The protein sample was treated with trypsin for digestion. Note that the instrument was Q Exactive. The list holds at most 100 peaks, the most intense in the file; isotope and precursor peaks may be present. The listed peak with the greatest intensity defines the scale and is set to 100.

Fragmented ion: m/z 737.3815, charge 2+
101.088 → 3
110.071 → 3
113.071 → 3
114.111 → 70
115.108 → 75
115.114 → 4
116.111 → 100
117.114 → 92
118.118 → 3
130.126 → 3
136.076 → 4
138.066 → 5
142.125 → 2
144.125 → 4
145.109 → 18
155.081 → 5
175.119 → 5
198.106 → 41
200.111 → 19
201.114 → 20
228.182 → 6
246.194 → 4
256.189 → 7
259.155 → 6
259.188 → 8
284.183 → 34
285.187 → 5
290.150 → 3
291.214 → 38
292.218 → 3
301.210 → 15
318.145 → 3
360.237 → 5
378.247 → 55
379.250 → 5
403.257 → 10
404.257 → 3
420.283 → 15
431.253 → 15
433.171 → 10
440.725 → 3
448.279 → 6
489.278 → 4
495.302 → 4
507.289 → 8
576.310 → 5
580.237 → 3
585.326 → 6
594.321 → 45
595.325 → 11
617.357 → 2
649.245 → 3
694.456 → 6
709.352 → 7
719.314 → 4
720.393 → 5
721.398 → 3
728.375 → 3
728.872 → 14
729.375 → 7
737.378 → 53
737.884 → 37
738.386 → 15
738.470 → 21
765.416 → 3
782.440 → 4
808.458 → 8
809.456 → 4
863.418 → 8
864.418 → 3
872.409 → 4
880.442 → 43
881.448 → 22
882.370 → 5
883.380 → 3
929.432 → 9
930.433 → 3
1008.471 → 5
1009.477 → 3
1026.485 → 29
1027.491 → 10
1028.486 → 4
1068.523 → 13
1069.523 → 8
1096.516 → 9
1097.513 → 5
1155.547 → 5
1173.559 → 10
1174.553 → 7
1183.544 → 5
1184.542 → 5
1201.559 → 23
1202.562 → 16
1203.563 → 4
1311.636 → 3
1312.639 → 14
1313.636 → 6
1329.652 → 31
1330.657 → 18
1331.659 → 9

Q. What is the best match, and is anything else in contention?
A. [+144.1021]-RFPGYDSESK[+144.1021]
P(correct): 99%

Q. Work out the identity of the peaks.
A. reporter ion 114.111 | reporter ion 115.108 | reporter ion 115.114 | reporter ion 116.111 | reporter ion 117.114 | reporter ion M+1 118.118 | imm(Y) 136.076 | whole tag 145.109 | int(PG) 155.081 | y1 291.214 | y1 M+1 292.218 | b1 301.210 | int(PGY) 318.145 | y2-H2O 360.237 | y2 378.247 | y2 M+1 379.250 | a2 420.283 | b2-NH3 431.253 | int(PGYD) 433.171 | b6 2+ 440.725 | b2 448.279 | y3-H2O 489.278 | y3 507.289 | y4-H2O 576.310 | b4-NH3 585.326 | y4 594.321 | y4 M+1 595.325 | int(PGYDSE) 649.245 | y5 709.352 | parent-H2O 2+ 728.375 | parent-NH3 2+ 728.872 | parent-NH3 2+ M+1 729.375 | parent 2+ 737.378 | parent 2+ M+1 737.884 | parent 2+ M+2 738.386 | b5 765.416 | b6-NH3 863.418 | b6-NH3 M+1 864.418 | y6 872.409 | b6 880.442 | b6 M+1 881.448 | y7 929.432 | y7 M+1 930.433 | y8-H2O 1008.471 | y8-H2O M+1 1009.477 | y8 1026.485 | y8 M+1 1027.491 | y8 M+2 1028.486 | a8 1068.523 | a8 M+1 1069.523 | b8 1096.516 | b8 M+1 1097.513 | y9-H2O 1155.547 | y9 1173.559 | y9 M+1 1174.553 | b9 1183.544 | b9 M+1 1184.542

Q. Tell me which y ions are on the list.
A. y1, y2, y3, y4, y5, y6, y7, y8 and y9.